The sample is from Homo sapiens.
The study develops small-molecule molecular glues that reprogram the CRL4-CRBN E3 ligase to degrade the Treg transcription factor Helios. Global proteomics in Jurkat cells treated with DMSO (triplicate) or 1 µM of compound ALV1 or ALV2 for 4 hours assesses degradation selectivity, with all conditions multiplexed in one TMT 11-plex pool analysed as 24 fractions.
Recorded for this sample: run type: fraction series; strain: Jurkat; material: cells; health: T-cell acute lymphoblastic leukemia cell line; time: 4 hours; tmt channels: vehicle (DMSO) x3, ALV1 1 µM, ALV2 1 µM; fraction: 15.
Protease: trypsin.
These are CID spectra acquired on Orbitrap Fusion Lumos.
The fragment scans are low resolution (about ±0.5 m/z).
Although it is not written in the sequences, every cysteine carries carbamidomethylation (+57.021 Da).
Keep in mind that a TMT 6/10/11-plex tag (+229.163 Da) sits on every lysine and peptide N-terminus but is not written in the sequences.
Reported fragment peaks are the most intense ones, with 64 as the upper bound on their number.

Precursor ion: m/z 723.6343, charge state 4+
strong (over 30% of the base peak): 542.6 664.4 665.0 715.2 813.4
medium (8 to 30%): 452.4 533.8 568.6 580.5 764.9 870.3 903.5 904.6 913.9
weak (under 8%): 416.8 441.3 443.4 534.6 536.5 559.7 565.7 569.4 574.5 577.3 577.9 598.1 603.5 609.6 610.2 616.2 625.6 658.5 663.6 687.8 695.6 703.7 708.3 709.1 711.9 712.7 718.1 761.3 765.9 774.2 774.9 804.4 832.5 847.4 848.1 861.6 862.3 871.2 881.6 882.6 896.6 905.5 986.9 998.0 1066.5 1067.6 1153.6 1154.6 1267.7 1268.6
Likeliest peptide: ICEEAAYSNPSLPLVHPPSHSK, probability 99%
Chemical formula: C123[13C]8H205N31[15N]2O38S; Calculated monoisotopic mass: 2890.5053 Da; Explained intensity: 52%; Backbone bonds with an ion: 8 of 21; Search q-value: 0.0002; Protein match: Tuberin (TSC2, P49815); Taxon: Homo sapiens; Order taken from the database: I1-E4, S11-H16, P17-K22
Peak identities:
b6++: 452.4
b7++: 533.8
y13+++: 542.6
y14+++: 580.5
b4: 761.3
y12++: 764.9
y13++: 813.4
b5: 832.5
y14++: 870.3
y6: 881.6
y6 M+1: 882.6
b6: 903.5
b6 M+1: 904.6
y15++: 913.9
b7: 1066.5
b7 M+1: 1067.6
b8: 1153.6
b8 M+1: 1154.6
b9: 1267.7
b9 M+1: 1268.6